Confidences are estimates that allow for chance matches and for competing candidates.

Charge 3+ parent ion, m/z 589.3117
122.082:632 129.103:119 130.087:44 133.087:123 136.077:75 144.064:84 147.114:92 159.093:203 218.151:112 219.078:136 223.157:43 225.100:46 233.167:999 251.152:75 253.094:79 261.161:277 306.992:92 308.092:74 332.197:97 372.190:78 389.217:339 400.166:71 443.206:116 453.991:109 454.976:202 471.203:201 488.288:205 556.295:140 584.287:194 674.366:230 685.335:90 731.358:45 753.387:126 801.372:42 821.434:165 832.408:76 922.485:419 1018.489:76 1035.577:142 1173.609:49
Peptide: FLAFDHITFWVGNAK (confident)
Molecular formula: C87H120N20O20
Precursor mass error: +8.2 ppm
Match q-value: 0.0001
Neutral mass: 1764.913 Da
Stretches of unproven order: F1-L2, F4-H6, G12-N13
Peak labels:
- y1-H2O, 129.103
- y1-NH3, 130.087
- y1, 147.114
- imm. W, 159.093
- y2, 218.151
- internal HI-CO, 223.157
- internal DH-CO, 225.100
- a2, 233.167
- internal HI, 251.152
- internal DH, 253.094
- b2, 261.161
- b3, 332.197
- y4-NH3, 372.190
- y4, 389.217
- internal FDH, 400.166
- internal AFDH, 471.203
- y5, 488.288
- y6, 674.366
- b6, 731.358
- y13^2+, 753.387
- y7, 821.434
- y8, 922.485
- y9, 1035.577

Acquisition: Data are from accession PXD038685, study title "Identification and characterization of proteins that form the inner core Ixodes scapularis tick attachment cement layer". The study's record names Ixodes scapularis and Oryctolagus cuniculus. Experimental condition: extract: urea protein extract, trypsin digest. The proteins underwent trypsin digestion. Analysis was carried out on Q Exactive HF.